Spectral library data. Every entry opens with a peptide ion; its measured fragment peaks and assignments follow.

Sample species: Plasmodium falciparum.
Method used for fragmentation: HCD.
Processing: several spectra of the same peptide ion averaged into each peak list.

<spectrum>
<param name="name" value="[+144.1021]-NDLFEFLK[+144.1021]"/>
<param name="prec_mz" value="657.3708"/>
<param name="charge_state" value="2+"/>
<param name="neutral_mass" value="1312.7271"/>
<mz>102.055 110.072 127.087 129.103 133.044 136.076 143.118 145.108 147.113 156.078 159.092 169.134 175.108 175.120 183.150 197.129 199.109 199.181 201.124 209.104 212.104 213.088 215.140 228.135 228.183 229.120 230.199 249.161 258.194 259.153 272.072 277.120 288.206 291.216 314.136 343.163 374.181 388.270 402.249 404.301 428.277 430.245 449.288 459.272 460.294 487.266 501.282 551.371 606.343 614.368 621.339 634.335 662.405 680.414 699.396 735.376 763.379 827.482 849.456 910.447 940.568 989.509 1055.596 1169.640</mz>
<i>6 29 4 15 7 33 13 34 5 6 4 4 7 8 6 4 6 6 7 5 5 7 4 5 9 5 5 4 8 12 7 7 6 100 6 5 53 6 7 30 5 7 7 6 7 22 7 22 5 5 17 10 5 12 10 7 13 15 5 5 7 4 5 14</i>
<ion>"imm. E" "" "" "" "" "" "" "whole tag" "" "" "" "" "" "" "" "" "" "" "internal-DL-CO" "" "" "" "" "" "" "internal-DL" "" "" "" "b1" "" "internal-FE" "" "y1" "" "" "b2" "" "" "y2" "" "" "" "a3" "" "b3" "" "y3" "a4" "" "" "b4" "y4-H2O" "y4" "" "a5" "b5" "y5" "" "b6" "y6" "" "y7" ""</ion>
</spectrum>
Confidence in the match: very strong, 99%

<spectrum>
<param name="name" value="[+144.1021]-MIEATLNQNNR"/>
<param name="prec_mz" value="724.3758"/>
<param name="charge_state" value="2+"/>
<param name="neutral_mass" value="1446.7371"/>
<mz>110.071 129.102 136.076 143.109 145.108 158.092 175.119 212.104 213.088 215.139 226.082 228.135 228.183 229.093 243.109 248.155 255.110 272.136 276.150 289.162 291.215 340.126 348.238 361.239 369.152 386.178 389.234 403.205 404.299 405.260 490.282 514.236 518.277 531.262 589.314 611.253 628.280 645.306 672.352 690.362 715.374 715.866 741.366 758.392 785.437 842.415 859.439 913.452 917.495 930.476 1041.507 1042.500 1059.519 1155.579 1172.602 1285.633 1286.624 1303.643</mz>
<i>23 17 24 5 100 9 35 5 4 5 9 8 8 13 10 44 5 13 95 23 41 5 4 9 5 12 28 10 10 15 11 7 56 13 31 8 13 31 25 13 10 14 4 29 6 6 50 7 5 80 10 11 79 8 76 6 12 90</i>
<ion>"" "" "" "" "whole tag" "y1-NH3" "y1" "" "" "internal-TL" "" "internal-LN" "" "internal-NN" "internal-NQ" "a1" "" "y2-NH3" "b1" "y2" "" "" "" "a2" "" "y3-NH3" "b2" "y3" "" "" "a3" "y4-NH3" "b3" "y4" "b4" "" "y5-NH3" "y5" "b5-H2O" "b5" "prec-H2O++" "prec-NH3++" "y6-NH3" "y6" "b6-H2O" "y7-NH3" "y7" "y8-NH3" "b7" "y8" "y9-H2O" "y9-NH3" "y9" "y10-NH3" "y10" "" "" ""</ion>
</spectrum>
Confidence in the match: very strong, 99%

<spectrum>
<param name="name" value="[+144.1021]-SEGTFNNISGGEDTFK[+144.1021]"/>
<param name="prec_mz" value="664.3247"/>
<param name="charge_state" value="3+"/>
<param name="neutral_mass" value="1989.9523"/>
<mz>101.072 102.055 110.072 129.103 130.066 133.044 136.063 136.076 145.109 147.114 152.057 159.092 175.120 187.072 193.098 200.140 201.125 212.068 215.140 217.083 228.183 229.094 232.142 236.093 244.094 262.121 291.217 359.140 361.186 375.167 388.270 402.250 404.212 405.260 418.207 428.243 434.203 438.286 439.197 447.710 454.282 488.251 501.246 503.280 519.256 539.335 583.287 638.333 648.315 654.362 666.326 696.300 730.427 749.370 780.370 797.405 815.481 825.344 840.429 877.386 894.413 897.450 966.474 984.482</mz>
<i>8 12 18 16 10 6 21 35 25 6 17 12 9 5 6 5 7 6 5 7 10 7 6 6 9 5 100 5 7 5 7 8 8 12 8 7 11 27 9 12 11 16 21 13 24 30 5 5 8 19 16 16 10 13 33 7 6 15 6 6 36 16 6 37</i>
<ion>"" "imm. E" "" "" "" "" "" "" "whole tag" "" "" "" "" "internal-EG" "" "" "internal-IS" "" "" "internal-DT" "" "internal-NN" "b1" "" "internal-GGE" "internal-FN" "y1" "" "b2" "" "" "" "" "" "b3" "" "" "y2" "" "" "" "" "b4-H2O" "" "b4" "y3" "" "a5" "b5-H2O" "y4" "b5" "" "" "" "b6" "" "" "" "y6" "b7-NH3" "b7" "y7" "y8-H2O" "y8"</ion>
</spectrum>
Confidence in the match: very strong, 99%